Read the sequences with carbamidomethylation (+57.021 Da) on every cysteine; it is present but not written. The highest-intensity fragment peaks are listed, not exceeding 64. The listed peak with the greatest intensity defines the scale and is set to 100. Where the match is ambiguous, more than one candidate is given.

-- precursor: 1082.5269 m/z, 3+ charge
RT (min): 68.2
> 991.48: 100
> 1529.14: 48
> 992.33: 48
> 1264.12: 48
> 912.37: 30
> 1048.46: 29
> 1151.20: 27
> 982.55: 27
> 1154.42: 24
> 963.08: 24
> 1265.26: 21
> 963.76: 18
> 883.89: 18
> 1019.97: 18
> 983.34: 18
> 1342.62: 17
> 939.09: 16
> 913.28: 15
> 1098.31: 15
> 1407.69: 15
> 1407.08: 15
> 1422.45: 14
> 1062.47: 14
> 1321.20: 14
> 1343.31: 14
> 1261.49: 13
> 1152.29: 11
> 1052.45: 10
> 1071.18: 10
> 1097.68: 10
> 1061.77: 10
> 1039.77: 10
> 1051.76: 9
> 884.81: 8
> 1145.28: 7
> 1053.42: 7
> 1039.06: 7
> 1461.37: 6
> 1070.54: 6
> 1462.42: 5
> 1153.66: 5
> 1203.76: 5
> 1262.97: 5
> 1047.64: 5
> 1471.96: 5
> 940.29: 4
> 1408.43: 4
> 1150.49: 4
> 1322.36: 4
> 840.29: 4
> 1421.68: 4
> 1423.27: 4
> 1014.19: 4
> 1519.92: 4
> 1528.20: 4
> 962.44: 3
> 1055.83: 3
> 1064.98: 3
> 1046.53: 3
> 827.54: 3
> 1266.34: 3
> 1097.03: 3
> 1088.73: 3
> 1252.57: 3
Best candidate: [Acetyl]-M[Oxidation]DEEYDVIVLGTGLTECILSGIM[Oxidation]SVNGKK (prob. 90%)
Molecular formula: C138H229N33O50S3 | Monoisotopic mass: 3244.5553 Da | Mass error: +1.1 ppm | Explained intensity: 26% | Cleavages seen: 7 of 28 | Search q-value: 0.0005 | Protein's organism: Mus musculus | Measured neutral mass: 3244.559 Da | Stretches of unproven order: D2-E3, E4-V7, I8-V9, T12-G13, L14-K29
Identified fragments: 883.89 (y16++); 912.37 (b16++ or y17++); 962.44 (y18++); 991.48 (y19++); 1047.64 (y20++); 1153.66 (y22++); 1407.08 (y26++); 1529.14 (y28++)

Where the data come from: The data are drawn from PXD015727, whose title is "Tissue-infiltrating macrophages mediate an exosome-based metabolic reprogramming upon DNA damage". Source species: Mus musculus. Proteins were digested with trypsin. Instrument for these spectra: LTQ Orbitrap. Fragments were measured at unit resolution, so match them within 0.5 m/z.